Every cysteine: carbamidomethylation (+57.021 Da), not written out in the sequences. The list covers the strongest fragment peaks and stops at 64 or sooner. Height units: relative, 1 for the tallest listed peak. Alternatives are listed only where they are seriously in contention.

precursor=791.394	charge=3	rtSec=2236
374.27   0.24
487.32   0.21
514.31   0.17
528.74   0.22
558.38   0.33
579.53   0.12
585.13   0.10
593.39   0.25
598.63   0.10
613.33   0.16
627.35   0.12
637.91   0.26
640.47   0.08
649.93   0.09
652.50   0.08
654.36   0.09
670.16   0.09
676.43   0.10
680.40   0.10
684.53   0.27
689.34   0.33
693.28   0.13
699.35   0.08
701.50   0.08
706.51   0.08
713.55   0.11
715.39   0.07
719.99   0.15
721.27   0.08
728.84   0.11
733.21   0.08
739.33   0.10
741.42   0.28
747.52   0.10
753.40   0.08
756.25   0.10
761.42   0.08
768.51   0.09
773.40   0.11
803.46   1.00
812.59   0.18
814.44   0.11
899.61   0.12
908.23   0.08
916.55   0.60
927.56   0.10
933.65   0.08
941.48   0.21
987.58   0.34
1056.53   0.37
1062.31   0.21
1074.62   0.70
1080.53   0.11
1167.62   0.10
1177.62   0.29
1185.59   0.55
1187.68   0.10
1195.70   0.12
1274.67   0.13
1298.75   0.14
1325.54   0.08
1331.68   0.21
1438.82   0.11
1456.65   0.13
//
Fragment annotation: 803.46 = y8 | 1074.62 = y11 | 916.55 = y9 | 1185.59 = b11 | 1056.53 = b10 | 987.58 = y10 | 558.38 = y6 | 689.34 = y7 | 741.42 = b7 | 684.53 = b13-H2O++ | 593.39 = b11++ | 374.27 = y4 | 528.74 = b10++ or y11-H2O++ | 487.32 = y5 | 941.48 = b9 | 812.59 = b8 | 514.31 = b5 | 613.33 = b6 | 719.99 = b14-H2O++ | 1298.75 = b12 or y13-H2O | 693.28 = b13++ or y20-H2O+++ | 1456.65 = b14 | 728.84 = b14++ | 1187.68 = y12 | 649.93 = b12++ or y13-H2O++ | 699.35 = y20+++ | 908.23 = b17++
Rank 1: YGGHVVQAEDELSAINMALGAAR [99%]
Monoisotopic mass: 2371.1590 Da
Bond coverage: 16 of 22
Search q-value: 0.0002
Measured neutral mass: 2371.160 Da

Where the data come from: Sample details: run type: fraction series; organism: Candidatus Nanohaloarchaeum antarcticus with Halorubrum lacusprofundi (enrichment co-culture); material: cells (whole cell protein extract); extract: SDS-PAGE gel slice, in-gel trypsin digest; fraction: gel slice 95-175 kDa. For digestion, trypsin was used. Instrument = Orbitrap Fusion Lumos. MS2 resolution: low (0.5 m/z tolerance).